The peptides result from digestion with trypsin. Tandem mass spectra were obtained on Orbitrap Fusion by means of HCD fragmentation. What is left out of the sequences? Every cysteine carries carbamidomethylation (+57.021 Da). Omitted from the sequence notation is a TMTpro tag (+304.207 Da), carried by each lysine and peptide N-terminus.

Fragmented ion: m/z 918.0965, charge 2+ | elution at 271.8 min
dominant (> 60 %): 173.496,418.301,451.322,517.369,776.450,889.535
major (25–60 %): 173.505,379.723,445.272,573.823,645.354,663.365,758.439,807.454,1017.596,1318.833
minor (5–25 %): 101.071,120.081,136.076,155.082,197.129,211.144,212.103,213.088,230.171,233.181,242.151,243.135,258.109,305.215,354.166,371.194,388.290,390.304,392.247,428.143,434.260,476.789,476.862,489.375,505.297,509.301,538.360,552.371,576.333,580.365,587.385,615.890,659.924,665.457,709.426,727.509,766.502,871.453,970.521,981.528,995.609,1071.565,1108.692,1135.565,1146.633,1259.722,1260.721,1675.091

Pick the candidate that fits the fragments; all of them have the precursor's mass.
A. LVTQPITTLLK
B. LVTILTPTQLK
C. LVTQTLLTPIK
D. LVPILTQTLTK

The answer is D. Matched b and y ions: 5 for A, 5 for B, 5 for C and 11 for D.

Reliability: 99%
Assignments: 101.071 -> Imm-Q, 305.215 -> cleaved tag, 390.304 -> a1, 418.301 -> b1, 451.322 -> y1, 489.375 -> a2, 517.369 -> b2, 552.371 -> y2, 659.924 -> y9++, 665.457 -> y3, 727.509 -> b4, 766.502 -> y4, 995.609 -> y6, 1108.692 -> y7, 1318.833 -> y9